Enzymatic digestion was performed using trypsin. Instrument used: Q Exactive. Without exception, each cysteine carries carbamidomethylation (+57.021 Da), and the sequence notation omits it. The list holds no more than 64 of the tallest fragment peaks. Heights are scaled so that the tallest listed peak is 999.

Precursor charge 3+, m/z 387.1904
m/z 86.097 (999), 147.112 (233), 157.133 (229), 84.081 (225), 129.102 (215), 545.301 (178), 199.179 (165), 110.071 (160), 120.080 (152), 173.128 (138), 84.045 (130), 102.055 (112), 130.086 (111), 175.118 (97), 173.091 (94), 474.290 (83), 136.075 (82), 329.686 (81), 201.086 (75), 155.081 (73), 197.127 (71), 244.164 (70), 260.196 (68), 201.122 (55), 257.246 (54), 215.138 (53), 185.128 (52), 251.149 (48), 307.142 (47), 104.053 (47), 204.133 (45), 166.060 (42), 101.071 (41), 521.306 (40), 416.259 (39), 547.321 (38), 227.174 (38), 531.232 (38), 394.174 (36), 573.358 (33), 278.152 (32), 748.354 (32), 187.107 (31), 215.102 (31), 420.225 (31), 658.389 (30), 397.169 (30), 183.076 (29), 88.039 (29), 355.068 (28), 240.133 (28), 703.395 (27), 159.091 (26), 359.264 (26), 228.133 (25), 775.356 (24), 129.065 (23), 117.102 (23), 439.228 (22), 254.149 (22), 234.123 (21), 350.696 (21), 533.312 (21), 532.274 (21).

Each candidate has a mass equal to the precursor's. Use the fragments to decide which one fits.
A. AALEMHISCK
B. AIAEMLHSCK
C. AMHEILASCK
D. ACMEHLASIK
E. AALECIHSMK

It's B: AIAEMLHSCK. The number of matched b and y ions is 4 for A, 6 for B, 3 for C, 2 for D and 3 for E.

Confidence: secure, 99%
Fragment ions: 147.112 y1; 307.142 y2; 394.174 y3; 531.232 y4; 775.356 y6; 185.128 b2; 129.102 y1-H2O; 130.086 y1-NH3; 157.133 a2; 84.045 immonium E-H2O; 84.081 immonium K-NH3; 86.097 immonium L/I; 102.055 immonium E; 104.053 immonium M; 110.071 immonium H